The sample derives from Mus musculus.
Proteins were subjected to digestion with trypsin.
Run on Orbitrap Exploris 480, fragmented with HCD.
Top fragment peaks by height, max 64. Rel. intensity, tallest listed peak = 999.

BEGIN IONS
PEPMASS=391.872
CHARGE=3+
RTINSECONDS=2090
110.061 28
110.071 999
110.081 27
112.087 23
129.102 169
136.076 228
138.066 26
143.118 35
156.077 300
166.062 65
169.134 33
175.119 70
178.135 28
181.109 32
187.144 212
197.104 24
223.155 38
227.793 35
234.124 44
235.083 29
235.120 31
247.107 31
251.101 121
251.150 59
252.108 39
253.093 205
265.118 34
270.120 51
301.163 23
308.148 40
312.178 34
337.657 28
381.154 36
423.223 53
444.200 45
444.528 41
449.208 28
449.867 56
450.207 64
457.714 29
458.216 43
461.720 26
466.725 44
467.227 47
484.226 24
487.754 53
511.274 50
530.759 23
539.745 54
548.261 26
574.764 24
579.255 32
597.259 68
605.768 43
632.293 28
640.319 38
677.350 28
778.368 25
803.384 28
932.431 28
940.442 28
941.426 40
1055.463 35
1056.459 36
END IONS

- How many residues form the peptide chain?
  A total of 9 residues.

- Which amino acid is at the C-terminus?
  Arginine (R).

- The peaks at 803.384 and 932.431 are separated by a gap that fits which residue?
  The spacing of 129.047 matches glutamate (E), whose residue mass is 129.043.

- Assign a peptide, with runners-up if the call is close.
  LKEYEAQHR
Estimated confidence: near certain
Other candidates: none found

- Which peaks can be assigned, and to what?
  110.07 imm. H, 136.08 imm. Y, 175.12 y1, 511.27 y4, 640.32 y5, 312.18 y2, 457.71 y7-H2O 2+, 932.43 y7, 803.38 y6, 530.76 y8 2+, 112.09 imm. R-NH3

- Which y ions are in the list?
  y1, y2, y4, y5, y6, y7 and y8.

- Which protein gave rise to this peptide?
  SAM and SH3 domain-containing protein 1 (Sash1, P59808), residues 203 to 211.

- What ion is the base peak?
  At m/z 110.071 the ion is imm. H, which denotes the immonium ion of histidine.